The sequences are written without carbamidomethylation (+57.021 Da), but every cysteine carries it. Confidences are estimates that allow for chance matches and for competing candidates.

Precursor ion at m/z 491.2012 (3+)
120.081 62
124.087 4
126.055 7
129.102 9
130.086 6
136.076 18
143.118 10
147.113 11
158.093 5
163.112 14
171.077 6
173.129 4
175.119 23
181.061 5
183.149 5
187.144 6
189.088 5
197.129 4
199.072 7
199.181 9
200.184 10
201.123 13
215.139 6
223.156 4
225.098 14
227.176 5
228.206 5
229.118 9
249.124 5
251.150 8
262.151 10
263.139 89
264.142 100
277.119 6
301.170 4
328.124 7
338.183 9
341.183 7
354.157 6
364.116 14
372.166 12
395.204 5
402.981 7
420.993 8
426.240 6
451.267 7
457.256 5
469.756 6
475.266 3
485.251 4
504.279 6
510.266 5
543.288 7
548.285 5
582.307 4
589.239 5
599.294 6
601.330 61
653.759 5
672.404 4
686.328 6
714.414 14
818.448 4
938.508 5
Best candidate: FEEAPDYMYLR, carrying a calcium ion in place of two protons (+37.947 Da) at an undetermined site 40%; or another sequence or form 60%
Fragment annotation: 175.119 [y1] | 451.267 [y3] | 582.307 [y4] | 277.119 [b2] | 158.093 [y1-NH3] | 589.239 [y9-H2O(2+)] | 653.759 [y10-H2O(2+)] | 249.124 [a2] | 120.081 [F immonium] | 136.076 [Y immonium]

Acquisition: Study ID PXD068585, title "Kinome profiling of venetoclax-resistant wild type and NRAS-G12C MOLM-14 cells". Sample source (organism): Homo sapiens. Sample conditions: strain: MOLM-14; material: cells; genotype: NRAS G12C; extract: multiplexed kinase inhibitor bead enrichment. Peptides were generated by digestion with trypsin. Setup: Q Exactive HF, HCD.